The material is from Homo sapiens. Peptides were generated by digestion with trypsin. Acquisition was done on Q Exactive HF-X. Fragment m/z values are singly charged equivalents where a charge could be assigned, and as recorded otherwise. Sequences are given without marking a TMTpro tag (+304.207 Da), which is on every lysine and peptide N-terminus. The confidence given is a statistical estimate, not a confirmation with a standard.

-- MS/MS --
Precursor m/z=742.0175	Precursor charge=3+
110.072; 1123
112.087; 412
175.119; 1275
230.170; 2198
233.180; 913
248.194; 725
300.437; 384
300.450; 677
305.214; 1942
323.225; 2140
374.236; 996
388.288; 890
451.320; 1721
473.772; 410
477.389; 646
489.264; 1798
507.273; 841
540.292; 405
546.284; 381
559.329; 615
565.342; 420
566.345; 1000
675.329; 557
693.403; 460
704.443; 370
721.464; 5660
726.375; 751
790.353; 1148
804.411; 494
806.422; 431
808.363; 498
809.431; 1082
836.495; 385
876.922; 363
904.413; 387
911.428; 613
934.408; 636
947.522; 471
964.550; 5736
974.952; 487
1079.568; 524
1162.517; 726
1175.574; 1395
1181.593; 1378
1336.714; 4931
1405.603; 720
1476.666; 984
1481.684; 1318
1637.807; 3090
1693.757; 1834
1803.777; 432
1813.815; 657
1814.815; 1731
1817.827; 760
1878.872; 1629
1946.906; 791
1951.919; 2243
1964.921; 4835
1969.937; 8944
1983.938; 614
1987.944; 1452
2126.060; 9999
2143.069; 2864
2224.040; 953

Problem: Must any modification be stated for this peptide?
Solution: Yes, it carries phosphorylation on S1.

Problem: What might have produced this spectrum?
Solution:
1) S(+79.97)DGEDGSLDQDNRK (99%)

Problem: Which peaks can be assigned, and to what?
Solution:
- y(1), 451.320
- y(3), 721.464
- y(4), 836.495
- y(5), 964.550
- y(6), 1079.568
- y(6)^2, 540.292
- y(9), 1336.714
- y(10)^2, 726.375
- y(12), 1637.807
- y(13)^2, 876.922
- y(3)-NH3, 704.443
- y(5)-NH3, 947.522
- y(5)-H2O^2, 473.772
- b(2)-H3PO4, 489.264
- b(3)-H3PO4, 546.284
- b(4)-H3PO4, 675.329
- b(5)-H3PO4, 790.353
- b(7)-H3PO4, 934.408
- b(9)-H3PO4, 1162.517
- b(11)-H3PO4, 1405.603
- precursor, 2224.040
- Imm-R-NH3, 112.087
- cleaved tag, 305.214

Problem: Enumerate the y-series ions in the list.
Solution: y1, y3, y4, y5, y6, y9, y10, y12 and y13.

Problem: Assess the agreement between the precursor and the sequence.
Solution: m/z (calc) = 742.0173; error = +0.2 ppm.